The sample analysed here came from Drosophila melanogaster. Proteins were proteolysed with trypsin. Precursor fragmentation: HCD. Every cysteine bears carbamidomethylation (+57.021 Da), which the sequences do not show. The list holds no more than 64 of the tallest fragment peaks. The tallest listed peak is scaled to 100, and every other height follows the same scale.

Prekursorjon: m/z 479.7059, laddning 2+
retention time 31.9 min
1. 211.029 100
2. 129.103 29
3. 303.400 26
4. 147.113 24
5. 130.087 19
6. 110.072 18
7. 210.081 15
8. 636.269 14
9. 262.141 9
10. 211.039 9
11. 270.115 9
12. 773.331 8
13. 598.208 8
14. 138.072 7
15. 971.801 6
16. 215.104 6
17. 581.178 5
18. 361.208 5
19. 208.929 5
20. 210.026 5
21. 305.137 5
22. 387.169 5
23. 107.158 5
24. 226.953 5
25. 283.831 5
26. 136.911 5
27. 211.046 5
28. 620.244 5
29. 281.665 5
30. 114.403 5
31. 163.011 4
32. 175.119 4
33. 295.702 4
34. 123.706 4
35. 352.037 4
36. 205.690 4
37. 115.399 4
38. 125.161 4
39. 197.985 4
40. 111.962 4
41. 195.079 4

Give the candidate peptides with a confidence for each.
ANHCDVDK
Assignment confidence: high

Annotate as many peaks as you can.
147.11 y(1) | 262.14 y(2) | 361.21 y(3) | 636.27 y(5) | 773.33 y(6) | 387.17 y(6)^2 | 598.21 b(5) | 129.10 y(1)-H2O | 130.09 y(1)-NH3 | 305.14 b(3)-H2O | 581.18 b(5)-NH3 | 110.07 Imm-H

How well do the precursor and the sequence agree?
Using the theoretical m/z of 479.7060, one obtains an error of -0.2 ppm.

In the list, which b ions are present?
b5.

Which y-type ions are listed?
y1, y2, y3, y5 and y6.

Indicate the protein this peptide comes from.
aldehyde dehydrogenase (NAD(+)) (Q4QPQ0), residues 295 to 302; the same sequence is also encoded elsewhere (other genes: 1).